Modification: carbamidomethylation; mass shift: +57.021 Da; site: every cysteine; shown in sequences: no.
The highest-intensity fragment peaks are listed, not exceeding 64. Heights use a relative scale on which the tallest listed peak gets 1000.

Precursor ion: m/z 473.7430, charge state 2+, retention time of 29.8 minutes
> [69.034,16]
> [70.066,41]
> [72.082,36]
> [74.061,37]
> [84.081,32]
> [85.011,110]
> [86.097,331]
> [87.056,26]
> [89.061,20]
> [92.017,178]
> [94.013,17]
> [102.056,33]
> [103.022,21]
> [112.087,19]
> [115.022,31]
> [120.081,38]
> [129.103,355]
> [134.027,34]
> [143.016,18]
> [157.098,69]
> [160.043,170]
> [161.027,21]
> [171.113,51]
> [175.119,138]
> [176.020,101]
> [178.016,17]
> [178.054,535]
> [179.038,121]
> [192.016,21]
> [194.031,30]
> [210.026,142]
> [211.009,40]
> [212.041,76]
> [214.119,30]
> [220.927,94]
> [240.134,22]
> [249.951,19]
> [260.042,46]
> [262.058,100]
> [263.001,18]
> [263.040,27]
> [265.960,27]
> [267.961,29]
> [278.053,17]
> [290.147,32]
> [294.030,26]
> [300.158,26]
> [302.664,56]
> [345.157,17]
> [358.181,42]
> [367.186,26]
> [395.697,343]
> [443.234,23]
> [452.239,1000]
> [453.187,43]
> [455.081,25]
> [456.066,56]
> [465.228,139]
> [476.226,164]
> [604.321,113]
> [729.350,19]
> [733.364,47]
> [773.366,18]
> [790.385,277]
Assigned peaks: 84.081 (immonium K-NH3), 86.097 (immonium L/I), 102.056 (immonium E), 112.087 (immonium R-NH3), 129.103 (a1+), 157.098 (b1+), 175.119 (y1+), 214.119 (b2+), 290.147 (y2+), 302.664 (y4++), 358.181 (y5-H2O++), 367.186 (y5++), 395.697 (y6++), 465.228 (precursor-NH3++), 476.226 (y3+), 604.321 (y4+), 733.364 (y5+), 773.366 (y6-NH3+), 790.385 (y6+)
Peptide matches:
1. (carb)-IGEKWDR (prob. 85%)
2. another sequence or form (prob. 15%)
Modifications: carbamylation on the N-terminus
Calculated monoisotopic mass: 945.4668 Da
Bonds covered: 6 of 6
Protein: Fibronectin (FN1, P02751)
Protein's organism: Homo sapiens
Observed mass: 945.471 Da
Residues the ladder does not order: none

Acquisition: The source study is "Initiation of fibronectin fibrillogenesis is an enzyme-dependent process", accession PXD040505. Organism(s): Homo sapiens. The proteins underwent trypsin digestion. Fragmentation = HCD.